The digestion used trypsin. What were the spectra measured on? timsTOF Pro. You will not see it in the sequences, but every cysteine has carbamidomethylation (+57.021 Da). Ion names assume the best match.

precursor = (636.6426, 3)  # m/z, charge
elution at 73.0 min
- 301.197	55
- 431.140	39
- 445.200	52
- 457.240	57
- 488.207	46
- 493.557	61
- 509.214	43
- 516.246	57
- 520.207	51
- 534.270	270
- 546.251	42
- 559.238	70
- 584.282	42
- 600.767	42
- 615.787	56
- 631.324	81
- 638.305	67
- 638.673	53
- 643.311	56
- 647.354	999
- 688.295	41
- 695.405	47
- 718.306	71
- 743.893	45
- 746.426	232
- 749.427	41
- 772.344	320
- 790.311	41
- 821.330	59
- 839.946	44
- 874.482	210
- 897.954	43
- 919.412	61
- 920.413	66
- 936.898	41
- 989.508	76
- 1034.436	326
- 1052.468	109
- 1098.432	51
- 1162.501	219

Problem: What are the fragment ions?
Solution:
  431.140 internal DGEE
  457.240 b4
  509.214 b9-NH3++
  520.207 internal EFDQ
  534.270 y4
  647.354 y5
  746.426 y6
  772.344 b7
  874.482 y7
  919.412 b8
  920.413 b8 13C
  989.508 y8
  1034.436 b9
  1162.501 b10

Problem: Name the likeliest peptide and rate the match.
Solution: NVKDGEEFDQVLEMVR (confident, 99%)